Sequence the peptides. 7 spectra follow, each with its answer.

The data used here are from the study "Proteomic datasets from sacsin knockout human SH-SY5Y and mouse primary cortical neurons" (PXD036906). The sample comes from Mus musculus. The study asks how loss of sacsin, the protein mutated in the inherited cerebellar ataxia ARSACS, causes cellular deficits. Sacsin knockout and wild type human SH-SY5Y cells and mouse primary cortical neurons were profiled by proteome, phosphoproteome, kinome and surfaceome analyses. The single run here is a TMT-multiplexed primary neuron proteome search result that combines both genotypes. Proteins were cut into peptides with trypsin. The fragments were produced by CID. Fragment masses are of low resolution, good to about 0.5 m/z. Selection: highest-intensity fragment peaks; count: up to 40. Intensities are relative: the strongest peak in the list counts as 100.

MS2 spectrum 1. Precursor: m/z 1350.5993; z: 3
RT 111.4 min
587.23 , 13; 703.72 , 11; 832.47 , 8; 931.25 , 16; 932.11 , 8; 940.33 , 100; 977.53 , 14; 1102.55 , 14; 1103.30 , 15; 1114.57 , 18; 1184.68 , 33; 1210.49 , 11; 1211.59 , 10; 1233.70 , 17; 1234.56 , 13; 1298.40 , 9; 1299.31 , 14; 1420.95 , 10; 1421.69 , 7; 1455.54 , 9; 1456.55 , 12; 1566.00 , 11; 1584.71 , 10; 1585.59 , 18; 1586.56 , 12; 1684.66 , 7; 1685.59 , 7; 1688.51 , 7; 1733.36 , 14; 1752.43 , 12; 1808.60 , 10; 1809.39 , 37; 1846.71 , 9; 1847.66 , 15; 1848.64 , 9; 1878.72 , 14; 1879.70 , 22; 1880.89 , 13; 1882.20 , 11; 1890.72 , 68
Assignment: [TMT6plex]-IEDNEFHYQEQTDPVEYVENMC[Carbamidomethyl]ENMQLYPR (90%)
Peak assignments:
ion	m/z
y9	1210.49
y11	1455.54
y12	1584.71
y14	1846.71
b3	587.23
b6	977.53
b7	1114.57
b9²⁺	703.72
b13	1878.72
b13²⁺	940.33
b16²⁺	1102.55
b18²⁺	1233.70
b19²⁺	1298.40
b21²⁺	1420.95
b27²⁺	1808.60
y9 iso1	1211.59

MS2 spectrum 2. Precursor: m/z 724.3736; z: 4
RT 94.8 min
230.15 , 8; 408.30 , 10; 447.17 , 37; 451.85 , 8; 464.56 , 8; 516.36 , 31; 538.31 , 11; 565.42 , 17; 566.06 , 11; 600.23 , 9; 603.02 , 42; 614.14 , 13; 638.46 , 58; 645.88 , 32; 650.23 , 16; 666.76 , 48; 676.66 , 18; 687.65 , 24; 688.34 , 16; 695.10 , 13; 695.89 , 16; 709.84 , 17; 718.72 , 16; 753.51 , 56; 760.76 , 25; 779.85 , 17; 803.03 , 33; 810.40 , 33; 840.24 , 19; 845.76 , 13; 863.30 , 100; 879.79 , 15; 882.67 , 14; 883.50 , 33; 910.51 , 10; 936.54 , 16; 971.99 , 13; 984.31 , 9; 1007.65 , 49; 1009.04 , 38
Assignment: [TMT6plex]-VHC[Carbamidomethyl]FEEVC[Carbamidomethyl]VMVAEFIPADRK[TMT6plex] (99%)
Peak assignments:
ion	m/z
y5²⁺	408.30
y7²⁺	538.31
y8²⁺	603.02
y9²⁺	638.46
y10²⁺	688.34
y11²⁺	753.51
y12²⁺	803.03
b5²⁺	451.85
b6²⁺	516.36
b7²⁺	566.06
b8²⁺	645.88
b10²⁺	760.76
b11²⁺	810.40
b12²⁺	845.76
b14²⁺	984.31
b13²⁺ or y6-H2O	910.51

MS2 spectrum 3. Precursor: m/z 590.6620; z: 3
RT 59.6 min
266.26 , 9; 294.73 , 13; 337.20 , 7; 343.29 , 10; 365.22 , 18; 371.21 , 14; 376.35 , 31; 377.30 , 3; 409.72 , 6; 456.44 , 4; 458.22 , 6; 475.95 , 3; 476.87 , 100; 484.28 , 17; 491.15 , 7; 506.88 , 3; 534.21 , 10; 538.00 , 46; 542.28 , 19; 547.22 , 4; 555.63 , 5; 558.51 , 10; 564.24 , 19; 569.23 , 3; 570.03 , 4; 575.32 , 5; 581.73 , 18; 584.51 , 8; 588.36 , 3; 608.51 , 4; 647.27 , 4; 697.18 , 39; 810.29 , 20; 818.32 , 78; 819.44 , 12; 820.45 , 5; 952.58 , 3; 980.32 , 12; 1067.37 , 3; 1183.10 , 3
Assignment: [TMT6plex]-STEEAAPPAVPDK[TMT6plex] (90%)
Peak assignments:
ion	m/z
y1	376.35
y2	491.15
y3	588.36
y3²⁺	294.73
y7	952.58
y7²⁺	476.87
b3	547.22
b6	818.32
b6²⁺	409.72
b7²⁺	458.22
b8²⁺	506.88
b9²⁺	542.28
y1 iso1	377.30
b6 iso1	819.44

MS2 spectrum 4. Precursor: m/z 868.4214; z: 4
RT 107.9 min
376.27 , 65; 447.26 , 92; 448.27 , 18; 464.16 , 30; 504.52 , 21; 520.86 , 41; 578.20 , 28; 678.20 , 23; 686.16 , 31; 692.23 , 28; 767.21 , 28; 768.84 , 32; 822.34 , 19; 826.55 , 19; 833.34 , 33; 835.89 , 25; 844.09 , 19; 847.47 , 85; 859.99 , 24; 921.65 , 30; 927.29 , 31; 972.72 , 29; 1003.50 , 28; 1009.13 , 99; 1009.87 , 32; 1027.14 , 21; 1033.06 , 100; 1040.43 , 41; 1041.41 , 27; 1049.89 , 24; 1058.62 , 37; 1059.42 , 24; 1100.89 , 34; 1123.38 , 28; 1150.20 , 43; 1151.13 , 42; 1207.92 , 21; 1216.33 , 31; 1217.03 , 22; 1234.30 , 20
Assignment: [TMT6plex]-LDLNGNALGEEGC[Carbamidomethyl]EQLQEVMDSFNMAK[TMT6plex] (90%)
Peak assignments:
ion	m/z
y1	376.27
y2	447.26
y3	578.20
y4	692.23
y16²⁺	1058.62
y17²⁺	1123.38
y19²⁺	1216.33
b7	927.29
b8	1040.43
b11²⁺	678.20
b18²⁺	1100.89
b19²⁺	1150.20
y5-NH3	822.34
b17-H2O²⁺	1027.14
y16-NH3²⁺ or y16-H2O²⁺	1049.89
y2 iso1	448.27

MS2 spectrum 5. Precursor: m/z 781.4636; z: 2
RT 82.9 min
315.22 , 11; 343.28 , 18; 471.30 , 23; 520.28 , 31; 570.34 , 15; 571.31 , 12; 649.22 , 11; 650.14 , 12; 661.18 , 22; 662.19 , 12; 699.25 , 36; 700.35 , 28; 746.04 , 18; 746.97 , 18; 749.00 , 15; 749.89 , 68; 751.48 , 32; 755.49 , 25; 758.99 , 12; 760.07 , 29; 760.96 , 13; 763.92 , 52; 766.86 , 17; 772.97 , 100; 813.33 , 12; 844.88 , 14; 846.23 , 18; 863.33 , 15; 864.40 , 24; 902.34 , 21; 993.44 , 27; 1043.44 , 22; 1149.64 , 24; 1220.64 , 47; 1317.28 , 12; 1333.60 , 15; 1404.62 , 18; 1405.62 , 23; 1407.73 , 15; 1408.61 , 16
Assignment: [TMT6plex]-LAGVELTESGK[TMT6plex] (99%)
Peak assignments:
ion	m/z
y3	520.28
y4	649.22
y6	863.33
b1	343.28
b3	471.30
b4	570.34
b5	699.25
a1	315.22

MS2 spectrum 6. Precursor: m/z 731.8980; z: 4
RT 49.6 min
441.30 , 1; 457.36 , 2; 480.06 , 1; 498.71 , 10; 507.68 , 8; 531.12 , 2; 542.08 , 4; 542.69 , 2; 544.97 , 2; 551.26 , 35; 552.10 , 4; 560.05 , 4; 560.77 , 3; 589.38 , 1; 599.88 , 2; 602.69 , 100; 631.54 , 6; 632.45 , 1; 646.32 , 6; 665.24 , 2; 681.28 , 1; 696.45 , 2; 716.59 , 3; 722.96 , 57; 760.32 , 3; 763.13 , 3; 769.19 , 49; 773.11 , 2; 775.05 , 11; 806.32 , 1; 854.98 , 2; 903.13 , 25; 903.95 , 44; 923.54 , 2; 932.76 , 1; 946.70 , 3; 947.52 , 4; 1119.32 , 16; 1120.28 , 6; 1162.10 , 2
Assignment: [TMT6plex]-TDVTPSTTSPPSYDSVTK[TMT6plex]PEK[TMT6plex] (99%)
Peak assignments:
ion	m/z
y9²⁺	763.13
y11²⁺	854.98
y12²⁺	903.95
b4	646.32
b9	1119.32
b18²⁺	1162.10
y12³⁺ or y3	602.69
b9 iso1	1120.28

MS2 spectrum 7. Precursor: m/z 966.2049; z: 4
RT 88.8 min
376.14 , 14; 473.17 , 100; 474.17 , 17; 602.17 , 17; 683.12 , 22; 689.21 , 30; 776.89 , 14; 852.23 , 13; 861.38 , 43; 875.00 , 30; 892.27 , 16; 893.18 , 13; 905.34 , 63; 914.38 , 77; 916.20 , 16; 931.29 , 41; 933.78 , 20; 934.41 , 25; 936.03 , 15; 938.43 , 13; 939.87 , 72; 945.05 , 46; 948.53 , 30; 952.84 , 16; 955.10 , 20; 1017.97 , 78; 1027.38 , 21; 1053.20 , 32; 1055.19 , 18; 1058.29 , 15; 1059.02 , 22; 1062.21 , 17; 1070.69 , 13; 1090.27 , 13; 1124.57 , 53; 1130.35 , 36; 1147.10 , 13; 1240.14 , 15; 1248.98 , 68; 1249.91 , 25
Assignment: [TMT6plex]-SEGFELYNNSAQNGSPESPQMPWTEYSEPK[TMT6plex] (90%)
Peak assignments:
ion	m/z
y1	376.14
y2	473.17
y3	602.17
y4	689.21
y5	852.23
y9²⁺	683.12
y12²⁺	861.38
y15²⁺	1017.97
y17²⁺	1090.27
y18²⁺	1147.10
b6	892.27
b7	1055.19
b15²⁺	914.38
b18²⁺	1070.69
b21²⁺	1248.98
b21-H2O²⁺	1240.14
b15-H2O²⁺ or y13²⁺	905.34
b17²⁺ or a7	1027.38
y2 iso1	474.17